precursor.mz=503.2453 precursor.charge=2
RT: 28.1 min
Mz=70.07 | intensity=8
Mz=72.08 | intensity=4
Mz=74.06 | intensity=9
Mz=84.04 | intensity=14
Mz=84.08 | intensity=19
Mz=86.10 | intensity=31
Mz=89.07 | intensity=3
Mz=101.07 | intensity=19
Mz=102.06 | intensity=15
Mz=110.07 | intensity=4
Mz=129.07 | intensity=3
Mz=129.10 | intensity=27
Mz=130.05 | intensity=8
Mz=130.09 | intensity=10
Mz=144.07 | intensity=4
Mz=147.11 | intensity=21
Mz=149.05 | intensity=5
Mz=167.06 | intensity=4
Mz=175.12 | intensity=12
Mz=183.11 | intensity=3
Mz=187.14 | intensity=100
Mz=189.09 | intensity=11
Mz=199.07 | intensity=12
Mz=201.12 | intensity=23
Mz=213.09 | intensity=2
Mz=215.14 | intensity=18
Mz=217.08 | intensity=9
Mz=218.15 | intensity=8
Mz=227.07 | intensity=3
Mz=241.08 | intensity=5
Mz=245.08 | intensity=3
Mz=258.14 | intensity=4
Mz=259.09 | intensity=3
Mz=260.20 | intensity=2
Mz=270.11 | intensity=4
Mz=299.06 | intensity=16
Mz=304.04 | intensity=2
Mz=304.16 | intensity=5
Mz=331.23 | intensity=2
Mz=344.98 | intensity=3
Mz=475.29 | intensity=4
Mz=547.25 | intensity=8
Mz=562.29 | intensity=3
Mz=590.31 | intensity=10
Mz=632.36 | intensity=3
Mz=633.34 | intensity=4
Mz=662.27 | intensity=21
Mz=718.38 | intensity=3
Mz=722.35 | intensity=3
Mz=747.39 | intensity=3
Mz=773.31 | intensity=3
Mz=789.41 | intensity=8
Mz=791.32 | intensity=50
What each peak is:
  74.06 T immonium
  84.04 Q-NH3 immonium
  84.08 K-NH3 immonium
  86.10 L/I immonium
  101.07 Q immonium
  129.10 y1-H2O+
  130.09 y1-NH3+
  147.11 y1+
  189.09 a2+
  199.07 b2-H2O+
  217.08 b2+
  260.20 y2+
  270.11 b3-H2O+
  331.23 y3+
  475.29 y5+
  590.31 y6+
  789.41 y8+
Best hit: DTAQDGSAIK
P(correct): 0.99
Other contenders: n/a
Elemental formula: C40H68N12O18; Explained intensity: 37%; Cleavages seen: 6 of 9; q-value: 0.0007; Measured neutral mass: 1004.476 Da; Residues the ladder does not order: D1-T2, A3-Q4, G6-S7

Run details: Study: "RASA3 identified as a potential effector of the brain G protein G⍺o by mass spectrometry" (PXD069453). The sample was sourced from Mus musculus. Experimental condition: material: whole brain lysate immunoprecipitate; treatment: control IgG IP; extract: gel plug in-gel tryptic digest. The protease here was trypsin. Instrument: Q Exactive Plus.